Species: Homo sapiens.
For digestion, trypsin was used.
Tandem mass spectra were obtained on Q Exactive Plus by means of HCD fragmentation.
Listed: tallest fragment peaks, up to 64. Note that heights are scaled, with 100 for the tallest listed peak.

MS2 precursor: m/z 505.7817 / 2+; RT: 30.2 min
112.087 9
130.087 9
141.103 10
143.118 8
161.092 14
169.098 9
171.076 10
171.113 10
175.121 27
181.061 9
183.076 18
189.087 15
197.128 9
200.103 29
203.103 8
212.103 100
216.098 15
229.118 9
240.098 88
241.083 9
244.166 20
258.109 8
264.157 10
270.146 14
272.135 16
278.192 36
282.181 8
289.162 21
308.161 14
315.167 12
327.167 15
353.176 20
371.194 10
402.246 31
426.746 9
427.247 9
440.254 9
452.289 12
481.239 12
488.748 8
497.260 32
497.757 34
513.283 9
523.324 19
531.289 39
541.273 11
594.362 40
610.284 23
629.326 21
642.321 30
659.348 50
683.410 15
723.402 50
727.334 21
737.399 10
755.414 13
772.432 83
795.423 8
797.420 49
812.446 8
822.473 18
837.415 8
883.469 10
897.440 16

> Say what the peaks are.
- a2, 161.09
- b2-H2O, 171.08
- b2, 189.09
- b3-H2O, 270.15
- y2, 282.18
- y4, 452.29
- y5, 523.32
- y6, 594.36
- y7, 723.40
- y8, 822.47

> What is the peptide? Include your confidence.
TSVEAAVAPR[+10.0083]
Match probability: 0.99

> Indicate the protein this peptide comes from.
Protein phosphatase 1 regulatory subunit 3F (PPP1R3F, Q6ZSY5), residues 26 to 35.

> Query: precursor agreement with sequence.
Error in ppm: +5.6 (calculated m/z 505.7789).

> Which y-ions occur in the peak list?
y2, y4, y5, y6, y7 and y8.